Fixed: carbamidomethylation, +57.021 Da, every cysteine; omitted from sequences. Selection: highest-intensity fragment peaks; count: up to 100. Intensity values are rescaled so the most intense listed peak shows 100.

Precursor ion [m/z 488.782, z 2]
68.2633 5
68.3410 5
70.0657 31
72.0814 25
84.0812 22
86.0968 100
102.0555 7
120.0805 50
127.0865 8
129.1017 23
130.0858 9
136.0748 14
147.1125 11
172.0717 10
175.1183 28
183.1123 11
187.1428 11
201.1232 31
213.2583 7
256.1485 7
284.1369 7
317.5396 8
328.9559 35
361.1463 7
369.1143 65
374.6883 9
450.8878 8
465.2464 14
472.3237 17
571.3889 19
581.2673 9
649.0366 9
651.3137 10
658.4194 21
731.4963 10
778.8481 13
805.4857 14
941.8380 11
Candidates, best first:
1. GNFSVIALR	0.99
PTMs: none
Molecular formula: C44H73N13O12
Theoretical neutral mass: 975.5502 Da
Cleavages seen: 5 of 8
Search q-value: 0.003
Observed mass: 975.549 Da
Assignments: 175.1183 [y1], 472.3237 [y4], 571.3889 [y5], 658.4194 [y6], 805.4857 [y7], 172.0717 [b2], 72.0814 [immonium V], 86.0968 [immonium L/I], 120.0805 [immonium F]

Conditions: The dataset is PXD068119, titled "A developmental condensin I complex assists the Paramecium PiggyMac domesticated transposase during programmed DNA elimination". Sample species: Paramecium tetraurelia. Digest: trypsin. Measured on timsTOF Pro 2.